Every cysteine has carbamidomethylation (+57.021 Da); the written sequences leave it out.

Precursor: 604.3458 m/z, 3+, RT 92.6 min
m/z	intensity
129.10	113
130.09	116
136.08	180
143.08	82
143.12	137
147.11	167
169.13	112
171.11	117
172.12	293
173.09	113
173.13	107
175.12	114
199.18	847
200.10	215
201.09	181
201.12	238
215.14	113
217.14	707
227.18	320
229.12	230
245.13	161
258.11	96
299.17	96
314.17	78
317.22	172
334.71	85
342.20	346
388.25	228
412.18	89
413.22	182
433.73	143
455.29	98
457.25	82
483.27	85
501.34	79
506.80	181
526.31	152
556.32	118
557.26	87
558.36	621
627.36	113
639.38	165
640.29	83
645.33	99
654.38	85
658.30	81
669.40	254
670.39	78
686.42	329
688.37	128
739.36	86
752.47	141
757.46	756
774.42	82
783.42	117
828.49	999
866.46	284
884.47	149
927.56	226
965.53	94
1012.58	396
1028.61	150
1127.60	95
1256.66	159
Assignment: LIDIAQETVAAQGLAGLK, probability 99%
Chemical formula: C80H139N21O26
Mass error: -2.5 ppm
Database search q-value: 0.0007
Residues the ladder does not order: A5-Q6, G16-L17
Labelled peaks:
129.10	113	y1-H2O
130.09	116	y1-NH3
136.08	180	?
143.08	82	int. AA
143.12	137	int. VA-CO
147.11	167	y1
169.13	112	?
171.11	117	int. VA
172.12	293	?
173.09	113	?
173.13	107	int. TV-CO
175.12	114	?
199.18	847	a2
200.10	215	int. AQ
201.09	181	?
201.12	238	int. TV
215.14	113	?
217.14	707	?
227.18	320	b2
229.12	230	int. ID
245.13	161	?
258.11	96	int. QE
299.17	96	int. QGL
314.17	78	?
317.22	172	y3
334.71	85	?
342.20	346	b3
388.25	228	y4
412.18	89	?
413.22	182	?
433.73	143	?
455.29	98	b4
457.25	82	?
483.27	85	?
501.34	79	y5
506.80	181	?
526.31	152	?
556.32	118	?
557.26	87	?
558.36	621	y6
627.36	113	?
639.38	165	?
640.29	83	?
645.33	99	?
654.38	85	b6
658.30	81	?
669.40	254	y7-NH3
670.39	78	?
686.42	329	y7
688.37	128	?
739.36	86	?
752.47	141	?
757.46	756	y8
774.42	82	?
783.42	117	b7
828.49	999	y9
866.46	284	b8-H2O
884.47	149	b8
927.56	226	y10
965.53	94	b9-H2O
1012.58	396	?
1028.61	150	y11
1127.60	95	?
1256.66	159	?

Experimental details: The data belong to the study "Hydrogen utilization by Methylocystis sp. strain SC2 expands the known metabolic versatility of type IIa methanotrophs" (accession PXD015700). Sampled organism(s): Methylocystis hydrogenophila. The study tests whether the type IIa methanotroph Methylocystis sp. strain SC2 can use hydrogen together with methane to raise biomass and protein yield. Cultures were grown at different CH4/O2 ratios with or without added H2, and their proteomes were compared by label-free proteomics. Conditions of this sample: strain: SC2; material: cells. The protease used was trypsin. Instrument = Q Exactive.